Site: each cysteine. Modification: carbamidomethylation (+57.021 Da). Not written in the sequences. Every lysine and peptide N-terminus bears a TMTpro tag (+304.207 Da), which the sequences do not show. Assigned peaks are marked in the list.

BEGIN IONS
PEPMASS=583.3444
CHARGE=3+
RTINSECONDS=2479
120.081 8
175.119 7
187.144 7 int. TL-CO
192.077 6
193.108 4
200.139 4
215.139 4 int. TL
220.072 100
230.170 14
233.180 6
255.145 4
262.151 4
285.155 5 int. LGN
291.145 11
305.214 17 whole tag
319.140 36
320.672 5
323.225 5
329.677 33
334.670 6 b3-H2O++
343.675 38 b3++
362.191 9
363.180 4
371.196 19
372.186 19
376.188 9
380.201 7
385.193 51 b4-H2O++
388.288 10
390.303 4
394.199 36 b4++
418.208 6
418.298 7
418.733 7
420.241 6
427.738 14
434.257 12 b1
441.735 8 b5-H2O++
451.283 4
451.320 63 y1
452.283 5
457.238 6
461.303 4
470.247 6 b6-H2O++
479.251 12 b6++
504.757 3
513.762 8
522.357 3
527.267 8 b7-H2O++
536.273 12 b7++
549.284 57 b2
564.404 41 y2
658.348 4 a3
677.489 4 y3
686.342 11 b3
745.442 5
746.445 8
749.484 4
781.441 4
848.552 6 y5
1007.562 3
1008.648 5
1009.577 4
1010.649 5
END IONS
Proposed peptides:
1) EDHTLGNIIK, 99%
Modifications: only the fixed ones | Mass error: -0.7 ppm | Cleavages seen: 9 of 9 | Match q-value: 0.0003 | Source protein: Polymerase (RNA) II (DNA directed) polypeptide J (Predicted) (Polr2j, A6J085) | Residues: 38-47 | Organism: Rattus norvegicus | Stretches of unproven order: none

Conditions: Sample: Rattus norvegicus. Sample details: material: whole brain. Proteolytic enzyme: trypsin. Precursors were fragmented using HCD; instrument: Orbitrap Fusion.